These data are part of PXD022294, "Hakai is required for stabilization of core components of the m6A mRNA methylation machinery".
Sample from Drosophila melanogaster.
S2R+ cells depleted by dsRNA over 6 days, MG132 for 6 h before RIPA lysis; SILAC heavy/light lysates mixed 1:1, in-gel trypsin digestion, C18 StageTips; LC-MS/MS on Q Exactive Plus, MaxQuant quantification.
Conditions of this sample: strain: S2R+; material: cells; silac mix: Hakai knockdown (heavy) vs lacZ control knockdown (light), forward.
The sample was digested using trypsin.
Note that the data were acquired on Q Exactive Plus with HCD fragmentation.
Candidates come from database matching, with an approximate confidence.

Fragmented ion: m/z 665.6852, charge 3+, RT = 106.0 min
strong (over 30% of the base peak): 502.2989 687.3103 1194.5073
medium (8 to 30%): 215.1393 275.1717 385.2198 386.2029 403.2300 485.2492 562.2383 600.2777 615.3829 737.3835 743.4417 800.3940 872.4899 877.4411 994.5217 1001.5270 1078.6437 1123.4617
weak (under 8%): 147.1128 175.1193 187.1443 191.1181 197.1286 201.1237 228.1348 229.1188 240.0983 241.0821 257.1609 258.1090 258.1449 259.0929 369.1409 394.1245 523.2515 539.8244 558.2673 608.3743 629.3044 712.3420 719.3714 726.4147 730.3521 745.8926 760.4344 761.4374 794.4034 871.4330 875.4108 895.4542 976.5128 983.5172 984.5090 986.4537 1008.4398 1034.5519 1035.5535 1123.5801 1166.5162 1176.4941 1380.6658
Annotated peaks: 147.1128 (y1 +K); 275.1717 (y2 +Q); 403.2300 (y3 +Q); 502.2989 (y4 +V); 615.3829 (y5 +I); 743.4417 (y6 +Q); 872.4899 (y7 +E); 1001.5270 (y8 +E); 215.1393 (b2 +LT); 737.3835 (b8); 794.4034 (b9 +G); 895.4542 (b10 +T); 994.5217 (b11 +V); 1380.6658 (b14 +EEQ); 257.1609 (y2-H2O); 258.1449 (y2-NH3); 385.2198 (y3-H2O); 386.2029 (y3-NH3); 726.4147 (y6-NH3); 983.5172 (y8-H2O); 984.5090 (y8-NH3); 197.1286 (b2-H2O); 523.2515 (b6-H2O); 719.3714 (b8-H2O); 877.4411 (b10-H2O); 976.5128 (b11-H2O); 187.1443 (a2)
Possible peptides:
1. LTGPDGPVGTVEEQIVQQK - 0.99
PTMs: none
Chemical formula: C86H143N23O31
Precursor mass error: +0.9 ppm
Explained intensity: 41%
Backbone bonds with an ion: 12 of 18
Neutral mass: 1994.034 Da
Probable co-eluting peptide: AFTHTATYDDAISDYFR, 3+, precursor 665.30. Ions: 175.1193 (y1); 485.2492 (y3); 558.2673 (b5); 600.2777 (y4); 629.3044 (b6); 687.3103 (y5); 730.3521 (b7); 800.3940 (y6); 871.4330 (y7); 986.4537 (y8); 1008.4398 (b9); 1194.5073 (b11)